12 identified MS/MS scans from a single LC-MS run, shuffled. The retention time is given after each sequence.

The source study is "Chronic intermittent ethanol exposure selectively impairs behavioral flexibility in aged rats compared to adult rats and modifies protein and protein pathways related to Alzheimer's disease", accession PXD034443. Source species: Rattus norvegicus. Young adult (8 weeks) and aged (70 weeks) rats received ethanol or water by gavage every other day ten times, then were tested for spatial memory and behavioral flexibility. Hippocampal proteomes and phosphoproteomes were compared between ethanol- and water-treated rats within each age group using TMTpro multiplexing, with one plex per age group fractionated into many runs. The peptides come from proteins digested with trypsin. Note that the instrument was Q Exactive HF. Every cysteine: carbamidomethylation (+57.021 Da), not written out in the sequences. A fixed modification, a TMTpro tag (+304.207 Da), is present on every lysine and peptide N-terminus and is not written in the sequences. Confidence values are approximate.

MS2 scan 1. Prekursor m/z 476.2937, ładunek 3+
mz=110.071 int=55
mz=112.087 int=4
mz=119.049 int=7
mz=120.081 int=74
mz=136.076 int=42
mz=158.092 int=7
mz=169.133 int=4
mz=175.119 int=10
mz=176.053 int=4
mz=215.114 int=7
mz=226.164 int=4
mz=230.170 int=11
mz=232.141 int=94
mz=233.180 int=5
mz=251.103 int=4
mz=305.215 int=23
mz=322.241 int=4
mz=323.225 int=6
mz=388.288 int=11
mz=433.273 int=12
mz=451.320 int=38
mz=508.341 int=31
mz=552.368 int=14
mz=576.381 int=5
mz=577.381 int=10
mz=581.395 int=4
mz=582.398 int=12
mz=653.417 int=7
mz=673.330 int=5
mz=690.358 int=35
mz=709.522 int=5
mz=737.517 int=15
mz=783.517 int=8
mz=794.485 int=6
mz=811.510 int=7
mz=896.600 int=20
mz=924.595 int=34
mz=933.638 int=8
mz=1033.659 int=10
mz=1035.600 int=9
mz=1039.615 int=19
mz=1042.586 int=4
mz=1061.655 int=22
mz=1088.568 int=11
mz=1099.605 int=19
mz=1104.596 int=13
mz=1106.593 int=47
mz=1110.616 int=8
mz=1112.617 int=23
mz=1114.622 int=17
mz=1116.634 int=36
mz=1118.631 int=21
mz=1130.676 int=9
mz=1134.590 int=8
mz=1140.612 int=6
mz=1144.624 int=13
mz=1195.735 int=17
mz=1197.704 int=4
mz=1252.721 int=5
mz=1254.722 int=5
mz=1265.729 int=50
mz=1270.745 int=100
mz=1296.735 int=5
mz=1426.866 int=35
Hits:
#1 KPVFDGR, probability 0.90
Peaks accounted for: 232.141: y2, 120.081: immonium F, 690.358: y6, 1426.866: p, 305.215: tag ion, 1195.735: b5, 737.517: b1, 175.119: y1, 933.638: b3, 158.092: y1-NH3, 215.114: y2-NH3, 673.330: y6-NH3, 709.522: a1, 112.087: immonium R-NH3
RT (min): 38.4

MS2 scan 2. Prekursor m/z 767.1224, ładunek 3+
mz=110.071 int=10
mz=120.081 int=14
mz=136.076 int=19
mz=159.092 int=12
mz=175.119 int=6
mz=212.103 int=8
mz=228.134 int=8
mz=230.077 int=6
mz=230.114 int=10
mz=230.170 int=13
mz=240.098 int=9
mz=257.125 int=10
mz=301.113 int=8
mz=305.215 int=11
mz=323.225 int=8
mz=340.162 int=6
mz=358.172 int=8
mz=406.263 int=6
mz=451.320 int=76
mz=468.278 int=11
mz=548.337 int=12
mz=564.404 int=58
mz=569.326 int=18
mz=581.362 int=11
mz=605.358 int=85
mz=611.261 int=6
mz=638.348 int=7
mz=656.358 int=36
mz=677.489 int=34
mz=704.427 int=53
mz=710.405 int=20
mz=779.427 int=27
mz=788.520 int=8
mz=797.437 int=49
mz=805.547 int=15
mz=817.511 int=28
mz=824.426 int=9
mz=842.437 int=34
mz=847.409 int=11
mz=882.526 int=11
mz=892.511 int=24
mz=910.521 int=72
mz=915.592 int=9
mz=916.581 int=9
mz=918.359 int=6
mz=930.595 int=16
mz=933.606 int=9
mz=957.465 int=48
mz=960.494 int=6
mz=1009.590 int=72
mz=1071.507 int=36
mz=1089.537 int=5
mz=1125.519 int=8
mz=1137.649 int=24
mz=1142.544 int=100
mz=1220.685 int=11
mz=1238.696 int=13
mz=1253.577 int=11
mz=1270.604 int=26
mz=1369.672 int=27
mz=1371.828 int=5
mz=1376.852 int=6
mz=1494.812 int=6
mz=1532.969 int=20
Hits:
#1 YLESLVQTQQQLIK, probability 0.99
Peaks accounted for: 451.320: y1, 910.521: b5, 1009.590: b6, 564.404: y2, 797.437: b4, 677.489: y3, 779.427: b4-H2O, 1137.649: b7, 892.511: b5-H2O, 710.405: b3, 136.076: immonium Y, 805.547: y4, 1238.696: b8, 882.526: a5, 305.215: tag ion, 581.362: b2, 1220.685: b8-H2O, 468.278: b1, 230.114: int(QT), 257.125: int(QQ), 916.581: y5-NH3, 933.606: y5, 228.134: int(VQ), 788.520: y4-NH3, 358.172: int(QTQ), 212.103: int(QT-H2O), 1494.812: b10, 340.162: int(QTQ-H2O), 1371.828: y9-H2O
RT (min): 89.4

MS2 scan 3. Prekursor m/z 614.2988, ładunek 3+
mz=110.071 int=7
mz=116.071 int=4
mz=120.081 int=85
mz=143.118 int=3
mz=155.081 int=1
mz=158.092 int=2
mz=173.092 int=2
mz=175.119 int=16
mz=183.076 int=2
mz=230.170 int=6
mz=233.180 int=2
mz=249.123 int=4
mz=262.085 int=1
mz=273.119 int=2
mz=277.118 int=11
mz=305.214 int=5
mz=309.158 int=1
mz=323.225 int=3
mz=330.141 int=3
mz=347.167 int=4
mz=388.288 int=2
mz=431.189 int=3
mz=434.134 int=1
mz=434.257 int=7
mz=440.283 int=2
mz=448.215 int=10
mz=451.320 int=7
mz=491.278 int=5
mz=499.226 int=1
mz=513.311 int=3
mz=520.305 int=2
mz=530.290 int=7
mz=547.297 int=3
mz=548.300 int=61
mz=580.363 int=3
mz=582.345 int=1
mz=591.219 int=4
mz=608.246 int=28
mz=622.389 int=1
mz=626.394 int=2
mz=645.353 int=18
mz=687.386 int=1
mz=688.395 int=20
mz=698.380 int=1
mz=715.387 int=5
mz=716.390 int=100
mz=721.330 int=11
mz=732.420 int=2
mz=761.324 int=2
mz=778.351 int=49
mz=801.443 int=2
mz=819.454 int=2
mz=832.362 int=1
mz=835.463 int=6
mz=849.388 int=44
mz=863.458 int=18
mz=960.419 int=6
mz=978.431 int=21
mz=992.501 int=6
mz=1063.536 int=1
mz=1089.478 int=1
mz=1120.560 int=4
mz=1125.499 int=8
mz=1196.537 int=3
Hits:
#1 EGGPAFEAGLCTGDR, probability 0.99
Peaks accounted for: 716.390: b5, 120.081: immonium F, 548.300: b3, 778.351: y7, 849.388: y8, 608.246: y5, 978.431: y9, 688.395: a5, 645.353: b4, 863.458: b6, 175.119: y1, 721.330: y6, 277.118: int(FE), 448.215: y4, 1125.499: y10, 434.257: b1, 530.290: b3-H2O, 992.501: b7, 960.419: y9-H2O, 835.463: a6, 305.214: tag ion, 491.278: b2, 347.167: y3, 591.219: y5-NH3, 1120.560: b9, 249.123: int(FE-CO), 330.141: y3-NH3, 431.189: y4-NH3, 1196.537: y11, 158.092: y1-NH3, 520.305: a3, 273.119: y2-NH3, 761.324: y7-NH3, 1063.536: b8, 698.380: b5-H2O, 262.085: int(CT), 832.362: y8-NH3, 434.134: int(CTGD), 155.081: int(GP)
RT (min): 54.6

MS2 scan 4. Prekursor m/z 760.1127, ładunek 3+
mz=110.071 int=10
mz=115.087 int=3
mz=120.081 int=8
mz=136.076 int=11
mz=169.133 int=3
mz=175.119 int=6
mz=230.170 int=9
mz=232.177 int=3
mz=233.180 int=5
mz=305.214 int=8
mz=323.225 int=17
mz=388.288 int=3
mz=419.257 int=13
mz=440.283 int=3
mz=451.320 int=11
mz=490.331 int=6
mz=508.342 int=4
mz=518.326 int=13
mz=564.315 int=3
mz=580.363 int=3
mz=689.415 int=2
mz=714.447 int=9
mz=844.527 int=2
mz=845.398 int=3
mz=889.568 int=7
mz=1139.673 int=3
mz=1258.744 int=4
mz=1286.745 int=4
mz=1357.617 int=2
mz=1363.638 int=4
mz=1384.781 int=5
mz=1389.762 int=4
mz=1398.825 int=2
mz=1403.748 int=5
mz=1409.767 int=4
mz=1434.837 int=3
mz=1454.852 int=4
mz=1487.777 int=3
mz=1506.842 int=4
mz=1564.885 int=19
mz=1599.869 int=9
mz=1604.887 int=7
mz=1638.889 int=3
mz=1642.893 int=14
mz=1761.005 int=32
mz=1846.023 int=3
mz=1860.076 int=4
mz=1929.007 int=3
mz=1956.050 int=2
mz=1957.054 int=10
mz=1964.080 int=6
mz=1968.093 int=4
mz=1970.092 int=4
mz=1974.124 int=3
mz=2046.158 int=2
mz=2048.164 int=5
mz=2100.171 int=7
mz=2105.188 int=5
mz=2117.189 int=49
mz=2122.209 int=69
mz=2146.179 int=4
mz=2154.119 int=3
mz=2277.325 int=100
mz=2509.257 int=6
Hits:
#1 NVPVPVYCRPLVEK, probability 0.99
Peaks accounted for: 1761.005: y12, 1564.885: y10, 518.326: b2, 419.257: b1, 136.076: immonium Y, 451.320: y1, 714.447: b4, 305.214: tag ion, 889.568: y5, 490.331: a2, 1860.076: y13, 1389.762: b9, 580.363: y2, 1139.673: p^2
RT (min): 64.5

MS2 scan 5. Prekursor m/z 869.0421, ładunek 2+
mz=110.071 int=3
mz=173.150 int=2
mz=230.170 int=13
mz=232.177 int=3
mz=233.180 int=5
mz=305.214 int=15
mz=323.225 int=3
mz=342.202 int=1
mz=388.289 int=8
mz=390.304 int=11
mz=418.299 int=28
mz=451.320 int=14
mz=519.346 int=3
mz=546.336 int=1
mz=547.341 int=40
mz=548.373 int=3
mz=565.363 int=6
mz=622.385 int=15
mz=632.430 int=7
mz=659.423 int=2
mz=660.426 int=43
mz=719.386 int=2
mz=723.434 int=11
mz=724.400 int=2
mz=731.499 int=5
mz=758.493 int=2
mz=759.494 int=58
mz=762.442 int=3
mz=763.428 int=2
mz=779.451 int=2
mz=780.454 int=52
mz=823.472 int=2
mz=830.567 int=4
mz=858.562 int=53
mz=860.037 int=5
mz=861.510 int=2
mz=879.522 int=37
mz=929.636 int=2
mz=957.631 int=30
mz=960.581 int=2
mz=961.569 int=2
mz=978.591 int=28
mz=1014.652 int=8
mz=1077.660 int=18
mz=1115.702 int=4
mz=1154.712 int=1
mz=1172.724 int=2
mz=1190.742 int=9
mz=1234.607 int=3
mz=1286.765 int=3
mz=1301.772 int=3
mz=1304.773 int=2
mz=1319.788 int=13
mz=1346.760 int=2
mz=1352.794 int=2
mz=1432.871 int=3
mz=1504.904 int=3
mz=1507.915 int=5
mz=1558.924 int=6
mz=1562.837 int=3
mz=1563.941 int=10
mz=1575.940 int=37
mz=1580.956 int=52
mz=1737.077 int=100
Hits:
#1 IEIVVVGTGNK, probability 0.99
Peaks accounted for: 1737.077: p, 759.494: b4, 858.562: b5, 780.454: y5, 660.426: b3, 547.341: b2, 879.522: y6, 957.631: b6, 418.299: b1, 978.591: y7, 1077.660: y8, 305.214: tag ion, 622.385: y3, 451.320: y1, 1319.788: y10, 390.304: a1, 723.434: y4, 1190.742: y9, 1014.652: b7, 632.430: a3, 565.363: y2, 860.037: p-H2O^2, 731.499: a4, 1115.702: b8, 830.567: a5, 762.442: y5-H2O, 1301.772: y10-H2O, 519.346: a2, 1286.765: b10, 929.636: a6, 1172.724: b9, 961.569: y7-NH3, 861.510: y6-H2O, 960.581: y7-H2O, 763.428: y5-NH3, 1154.712: b9-H2O, 342.202: int(EIV)
RT (min): 77.1

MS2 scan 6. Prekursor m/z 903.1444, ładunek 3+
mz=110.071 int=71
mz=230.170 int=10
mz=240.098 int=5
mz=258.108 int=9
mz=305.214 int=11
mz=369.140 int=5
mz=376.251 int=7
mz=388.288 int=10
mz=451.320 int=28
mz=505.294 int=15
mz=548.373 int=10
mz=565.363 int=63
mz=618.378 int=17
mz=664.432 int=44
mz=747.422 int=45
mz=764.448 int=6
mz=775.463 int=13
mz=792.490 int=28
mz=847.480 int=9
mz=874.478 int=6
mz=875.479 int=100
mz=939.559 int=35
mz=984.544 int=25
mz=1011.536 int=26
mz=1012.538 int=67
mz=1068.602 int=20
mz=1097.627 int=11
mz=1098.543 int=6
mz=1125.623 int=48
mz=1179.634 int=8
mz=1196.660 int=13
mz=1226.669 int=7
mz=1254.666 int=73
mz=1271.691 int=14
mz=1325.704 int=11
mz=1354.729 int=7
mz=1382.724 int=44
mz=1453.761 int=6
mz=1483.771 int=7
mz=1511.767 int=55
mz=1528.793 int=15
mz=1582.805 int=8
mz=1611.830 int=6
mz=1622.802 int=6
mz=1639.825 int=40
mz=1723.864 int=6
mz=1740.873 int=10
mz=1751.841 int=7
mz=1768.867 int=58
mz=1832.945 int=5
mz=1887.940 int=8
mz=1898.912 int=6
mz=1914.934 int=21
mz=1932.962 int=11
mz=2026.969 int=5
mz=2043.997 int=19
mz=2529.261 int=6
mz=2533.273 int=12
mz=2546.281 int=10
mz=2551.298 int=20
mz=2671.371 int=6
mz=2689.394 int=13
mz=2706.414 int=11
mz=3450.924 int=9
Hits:
#1 AELEQHLEQEQEFQVNK, probability 0.99
Peaks accounted for: 875.479: b5, 1254.666: b8, 110.071: immonium H, 1012.538: b6, 565.363: y2, 1768.867: b12, 1511.767: b10, 1125.623: b7, 747.422: b4, 664.432: y3, 1382.724: b9, 1639.825: b11, 939.559: y5, 792.490: y4, 451.320: y1, 984.544: a6, 1068.602: y6, 2043.997: b14, 618.378: b3, 505.294: b2, 775.463: y4-NH3, 1196.660: y7, 1097.627: a7, 305.214: tag ion, 1325.704: y8, 1740.873: a12, 847.480: a5, 258.108: int(EQ), 1582.805: y10, 1179.634: y7-NH3, 1483.771: a10, 1751.841: b12-NH3, 376.251: b1, 1354.729: a9, 1226.669: a8, 1611.830: a11, 1622.802: b11-NH3, 1453.761: y9, 1898.912: b13-NH3, 2026.969: b14-NH3, 240.098: int(EQ-H2O), 1832.945: y12
RT (min): 61.7

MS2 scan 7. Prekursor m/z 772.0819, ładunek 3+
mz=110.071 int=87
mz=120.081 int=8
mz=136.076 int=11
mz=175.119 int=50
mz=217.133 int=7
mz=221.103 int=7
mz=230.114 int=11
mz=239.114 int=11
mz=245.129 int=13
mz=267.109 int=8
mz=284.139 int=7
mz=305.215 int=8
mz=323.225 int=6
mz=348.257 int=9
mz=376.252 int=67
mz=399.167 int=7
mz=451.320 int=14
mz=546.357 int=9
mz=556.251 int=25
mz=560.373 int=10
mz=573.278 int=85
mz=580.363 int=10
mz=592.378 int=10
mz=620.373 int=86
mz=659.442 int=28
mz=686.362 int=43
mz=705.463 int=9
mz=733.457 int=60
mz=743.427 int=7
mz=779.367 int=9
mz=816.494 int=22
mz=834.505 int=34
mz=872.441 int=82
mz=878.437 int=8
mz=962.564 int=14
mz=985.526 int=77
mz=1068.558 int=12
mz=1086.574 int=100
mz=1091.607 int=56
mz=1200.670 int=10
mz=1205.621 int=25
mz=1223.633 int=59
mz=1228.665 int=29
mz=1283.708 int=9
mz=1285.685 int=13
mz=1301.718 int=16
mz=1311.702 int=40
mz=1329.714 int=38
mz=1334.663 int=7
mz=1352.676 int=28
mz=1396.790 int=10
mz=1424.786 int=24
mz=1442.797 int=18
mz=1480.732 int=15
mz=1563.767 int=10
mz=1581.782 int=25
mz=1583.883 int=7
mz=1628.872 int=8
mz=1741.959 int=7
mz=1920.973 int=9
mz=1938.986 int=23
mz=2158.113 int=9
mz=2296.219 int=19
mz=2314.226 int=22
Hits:
#1 APFITQEHTLWLPWDR, probability 0.99
Peaks accounted for: 1086.574: y8, 110.071: immonium H, 620.373: b3, 573.278: y4, 872.441: y6, 985.526: y7, 376.252: b1, 733.457: b4, 1223.633: y9, 1091.607: b7, 175.119: y1, 686.362: y5, 1311.702: b9-H2O, 1329.714: b9, 834.505: b5, 1228.665: b8, 1352.676: y10, 1205.621: y9-H2O, 1581.782: y12, 556.251: y4-NH3, 1424.786: b10-H2O, 1938.986: y15, 816.494: b5-H2O, 2314.226: p, 1442.797: b10, 1301.718: a9, 1480.732: y11, 962.564: b6, 245.129: int(PF), 1068.558: y8-H2O, 230.114: int(TQ), 239.114: int(HT), 592.378: a3, 1200.670: a8, 1563.767: y12-H2O, 1920.973: y15-H2O, 705.463: a4, 348.257: a1, 305.215: tag ion, 1628.872: b11, 267.109: int(EH), 120.081: immonium F, 1334.663: y10-H2O, 1741.959: b12, 284.139: int(PW), 221.103: int(HT-H2O), 399.167: int(PWD), 217.133: int(PF-CO)
RT (min): 89.8

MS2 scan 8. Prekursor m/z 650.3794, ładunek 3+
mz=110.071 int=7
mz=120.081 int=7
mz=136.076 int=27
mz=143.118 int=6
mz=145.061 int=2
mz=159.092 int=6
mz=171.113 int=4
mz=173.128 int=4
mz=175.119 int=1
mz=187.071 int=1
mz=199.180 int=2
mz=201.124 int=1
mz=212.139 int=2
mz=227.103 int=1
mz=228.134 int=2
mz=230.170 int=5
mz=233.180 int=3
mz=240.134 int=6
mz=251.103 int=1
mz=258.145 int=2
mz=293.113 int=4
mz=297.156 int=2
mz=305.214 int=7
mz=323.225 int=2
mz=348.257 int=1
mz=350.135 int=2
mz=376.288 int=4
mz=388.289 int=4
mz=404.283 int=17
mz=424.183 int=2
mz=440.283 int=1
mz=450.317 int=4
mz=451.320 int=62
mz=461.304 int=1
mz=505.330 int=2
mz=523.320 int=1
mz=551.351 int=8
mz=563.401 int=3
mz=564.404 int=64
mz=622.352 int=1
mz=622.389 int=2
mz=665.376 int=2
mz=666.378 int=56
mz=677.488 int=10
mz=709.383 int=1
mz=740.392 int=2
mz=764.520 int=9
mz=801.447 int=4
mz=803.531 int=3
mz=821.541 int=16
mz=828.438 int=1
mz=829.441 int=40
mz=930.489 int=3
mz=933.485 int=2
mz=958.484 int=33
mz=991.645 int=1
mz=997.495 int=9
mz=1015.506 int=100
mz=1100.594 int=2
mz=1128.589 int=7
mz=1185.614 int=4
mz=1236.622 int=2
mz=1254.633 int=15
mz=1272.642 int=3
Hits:
#1 VFDYEGLGSLLK, probability 0.99
Peaks accounted for: 1015.506: b6, 564.404: y2, 451.320: y1, 666.378: b3, 829.441: b4, 958.484: b5, 136.076: immonium Y, 404.283: b1, 821.541: y5, 1254.633: b9-H2O, 677.488: y3, 997.495: b6-H2O, 764.520: y4, 551.351: b2, 1128.589: b7, 120.081: immonium F, 305.214: tag ion, 240.134: int(LGS-H2O), 143.118: int(GL-CO), 1185.614: b8, 293.113: int(YE), 171.113: int(GL), 801.447: a4, 173.128: int(SL-CO), 376.288: a1, 930.489: a5, 803.531: y5-H2O, 1272.642: b9, 1100.594: a7, 145.061: int(GS), 350.135: int(YEG), 228.134: int(GLG), 258.145: int(LGS), 201.124: int(SL), 187.071: int(EG), 991.645: y7
RT (min): 96.7

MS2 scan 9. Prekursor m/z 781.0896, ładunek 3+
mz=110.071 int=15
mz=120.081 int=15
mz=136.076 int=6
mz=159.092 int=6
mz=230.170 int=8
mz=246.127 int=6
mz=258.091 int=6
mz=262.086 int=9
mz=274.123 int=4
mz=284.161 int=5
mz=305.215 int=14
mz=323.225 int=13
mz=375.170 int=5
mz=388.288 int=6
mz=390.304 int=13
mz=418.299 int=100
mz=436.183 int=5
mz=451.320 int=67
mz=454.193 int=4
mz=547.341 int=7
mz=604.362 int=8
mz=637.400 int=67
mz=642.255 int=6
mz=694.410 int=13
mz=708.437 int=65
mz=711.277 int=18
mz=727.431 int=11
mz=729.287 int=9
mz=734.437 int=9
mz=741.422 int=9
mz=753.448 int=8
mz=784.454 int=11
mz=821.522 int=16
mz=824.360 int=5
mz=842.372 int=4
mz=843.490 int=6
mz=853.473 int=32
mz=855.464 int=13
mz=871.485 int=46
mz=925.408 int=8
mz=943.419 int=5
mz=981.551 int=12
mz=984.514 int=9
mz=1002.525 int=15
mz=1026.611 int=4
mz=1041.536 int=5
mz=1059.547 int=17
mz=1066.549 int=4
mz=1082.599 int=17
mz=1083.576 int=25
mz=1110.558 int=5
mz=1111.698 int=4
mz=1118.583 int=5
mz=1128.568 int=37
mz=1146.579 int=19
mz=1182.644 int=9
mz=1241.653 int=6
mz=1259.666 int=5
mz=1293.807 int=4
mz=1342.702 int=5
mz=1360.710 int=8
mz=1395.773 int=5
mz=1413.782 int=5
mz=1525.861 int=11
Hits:
#1 IPPDGSMGSITCIAWK, probability 0.99
Peaks accounted for: 418.299: b1, 451.320: y1, 637.400: y2, 708.437: y3, 871.485: b6, 1128.568: b9-H2O, 853.473: b6-H2O, 1146.579: b9, 1082.599: y6, 1059.547: b8, 821.522: y4, 1002.525: b7, 305.215: tag ion, 390.304: a1, 981.551: y5, 784.454: b5, 727.431: b4, 984.514: b7-H2O, 262.086: int(TC), 1360.710: b11, 159.092: immonium W, 246.127: int(CI-CO), 1241.653: b10-H2O, 843.490: a6, 1342.702: b11-H2O, 1259.666: b10, 375.170: int(ITC), 1041.536: b8-H2O, 1118.583: a9, 454.193: int(PPDGS), 274.123: int(CI)
RT (min): 89.0

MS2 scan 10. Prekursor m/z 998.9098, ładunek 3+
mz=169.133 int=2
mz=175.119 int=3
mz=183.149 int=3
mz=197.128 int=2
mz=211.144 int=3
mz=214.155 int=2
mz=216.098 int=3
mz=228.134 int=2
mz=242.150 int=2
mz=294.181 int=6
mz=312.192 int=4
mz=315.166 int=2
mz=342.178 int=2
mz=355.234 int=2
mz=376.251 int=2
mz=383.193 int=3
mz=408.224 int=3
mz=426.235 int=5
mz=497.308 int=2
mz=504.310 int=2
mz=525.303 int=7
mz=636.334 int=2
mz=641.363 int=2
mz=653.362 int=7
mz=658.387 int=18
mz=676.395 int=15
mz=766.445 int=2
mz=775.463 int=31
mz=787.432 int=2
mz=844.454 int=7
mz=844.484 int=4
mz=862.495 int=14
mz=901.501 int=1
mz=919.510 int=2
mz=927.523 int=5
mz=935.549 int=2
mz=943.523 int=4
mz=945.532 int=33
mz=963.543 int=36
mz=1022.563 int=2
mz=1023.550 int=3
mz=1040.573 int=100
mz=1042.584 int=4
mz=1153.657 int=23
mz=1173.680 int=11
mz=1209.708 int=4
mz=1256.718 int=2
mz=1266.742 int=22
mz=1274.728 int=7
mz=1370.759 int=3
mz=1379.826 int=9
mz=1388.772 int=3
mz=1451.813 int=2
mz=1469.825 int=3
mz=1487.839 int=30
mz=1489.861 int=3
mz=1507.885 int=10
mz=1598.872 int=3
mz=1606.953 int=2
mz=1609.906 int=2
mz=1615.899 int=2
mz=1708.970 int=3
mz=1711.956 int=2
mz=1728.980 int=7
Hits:
#1 AGATAVSTPLTNVQILLPVGEPVTSVR, probability 0.99
Peaks accounted for: 1040.573: y10, 963.543: b8, 945.532: b8-H2O, 775.463: b6, 1487.839: b13, 1153.657: y11, 1266.742: y12, 658.387: y6, 676.395: b5, 862.495: b7, 1173.680: b10, 1507.885: y14, 1379.826: y13, 525.303: int(PLTNV), 844.454: y8, 653.362: int(PLTNVQ), 1728.980: b15, 1274.728: b11, 294.181: int(TPL-H2O), 426.235: int(PLTN), 844.484: b7-H2O, 312.192: int(TPL), 1042.584: b9-H2O, 943.523: y9, 1489.861: y14-H2O, 1370.759: b12-H2O, 1023.550: y10-NH3, 183.149: int(PL-CO), 1598.872: b14-NH3, 1469.825: b13-H2O, 175.119: y1, 216.098: int(TN), 211.144: int(PL), 383.193: int(PVGE), 1388.772: b12, 504.310: b3, 1711.956: b15-NH3, 315.166: int(TNV), 935.549: a8, 169.133: int(PV-CO), 1256.718: b11-H2O, 242.150: int(QI), 342.178: int(NVQ), 1615.899: b14, 1022.563: y10-H2O, 197.128: int(PV), 641.363: y6-NH3, 376.251: b1, 228.134: int(VQ), 214.155: int(QI-CO), 787.432: y7, 355.234: int(QIL), 1606.953: y15
RT (min): 98.8

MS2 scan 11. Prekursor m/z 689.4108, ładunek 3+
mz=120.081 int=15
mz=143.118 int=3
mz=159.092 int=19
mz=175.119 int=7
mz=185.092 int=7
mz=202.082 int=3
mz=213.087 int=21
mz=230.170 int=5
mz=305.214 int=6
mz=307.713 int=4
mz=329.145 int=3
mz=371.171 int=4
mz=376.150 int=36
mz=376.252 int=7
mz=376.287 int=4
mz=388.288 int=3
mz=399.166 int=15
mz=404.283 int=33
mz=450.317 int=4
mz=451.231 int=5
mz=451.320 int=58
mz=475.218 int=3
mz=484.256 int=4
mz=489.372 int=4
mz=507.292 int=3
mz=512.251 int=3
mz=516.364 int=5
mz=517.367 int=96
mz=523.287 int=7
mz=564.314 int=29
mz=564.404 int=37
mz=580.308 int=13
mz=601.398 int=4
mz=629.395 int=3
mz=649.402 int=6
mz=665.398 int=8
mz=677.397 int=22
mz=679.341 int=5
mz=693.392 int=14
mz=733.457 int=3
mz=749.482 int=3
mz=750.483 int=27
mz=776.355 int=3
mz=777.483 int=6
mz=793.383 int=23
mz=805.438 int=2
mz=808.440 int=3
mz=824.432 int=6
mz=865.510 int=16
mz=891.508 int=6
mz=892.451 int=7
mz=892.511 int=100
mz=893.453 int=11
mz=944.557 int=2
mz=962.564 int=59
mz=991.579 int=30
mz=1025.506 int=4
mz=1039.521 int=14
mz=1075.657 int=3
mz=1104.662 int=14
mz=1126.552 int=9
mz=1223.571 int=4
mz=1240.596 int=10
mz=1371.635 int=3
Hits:
#1 VIPYDVLPDWLK, probability 0.99
Peaks accounted for: 892.511: b5, 517.367: b2, 962.564: y5, 451.320: y1, 564.404: y2, 376.150: int(PYD), 404.283: b1, 991.579: b6, 750.483: y3, 213.087: int(PD), 159.092: immonium W, 865.510: y4, 399.166: int(PDW), 1104.662: b7, 185.092: int(PD-CO), 777.483: b4, 305.214: tag ion, 376.287: a1, 489.372: a2, 475.218: int(PYDV), 512.251: int(LPDW), 733.457: y3-NH3, 1075.657: y6, 944.557: y5-H2O
RT (min): 101.8

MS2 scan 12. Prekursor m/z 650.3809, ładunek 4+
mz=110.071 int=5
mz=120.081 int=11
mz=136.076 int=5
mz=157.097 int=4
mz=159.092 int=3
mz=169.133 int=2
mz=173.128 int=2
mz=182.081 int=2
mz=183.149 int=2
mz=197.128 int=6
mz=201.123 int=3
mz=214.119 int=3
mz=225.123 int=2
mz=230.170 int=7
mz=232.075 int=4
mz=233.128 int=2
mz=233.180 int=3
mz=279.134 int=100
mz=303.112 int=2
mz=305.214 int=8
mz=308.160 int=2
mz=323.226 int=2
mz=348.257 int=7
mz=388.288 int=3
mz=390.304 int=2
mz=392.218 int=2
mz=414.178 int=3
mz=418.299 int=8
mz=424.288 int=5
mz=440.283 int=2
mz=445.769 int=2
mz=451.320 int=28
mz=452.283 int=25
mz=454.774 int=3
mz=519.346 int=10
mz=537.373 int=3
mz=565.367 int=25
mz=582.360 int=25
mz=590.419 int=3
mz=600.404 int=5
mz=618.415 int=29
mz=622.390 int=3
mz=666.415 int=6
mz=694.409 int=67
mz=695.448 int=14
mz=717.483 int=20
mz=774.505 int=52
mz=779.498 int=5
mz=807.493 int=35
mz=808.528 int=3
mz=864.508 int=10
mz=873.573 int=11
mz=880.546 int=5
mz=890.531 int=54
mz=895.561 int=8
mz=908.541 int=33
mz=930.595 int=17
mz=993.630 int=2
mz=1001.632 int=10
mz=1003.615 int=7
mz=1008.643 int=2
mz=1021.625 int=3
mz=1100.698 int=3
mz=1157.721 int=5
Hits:
#1 ITVVGVGAVGMACAISILMK, probability 0.99
Peaks accounted for: 774.505: b5, 618.415: b3, 451.320: y1, 582.360: y2, 717.483: b4, 930.595: b7, 695.448: y3, 873.573: b6, 519.346: b2, 1001.632: b8, 305.214: tag ion, 895.561: y5, 418.299: b1, 600.404: b3-H2O, 1157.721: b10, 214.119: int(GVG), 1100.698: b9, 808.528: y4, 590.419: a3, 390.304: a1, 303.112: int(ACA), 1008.643: y6
RT (min): 106.6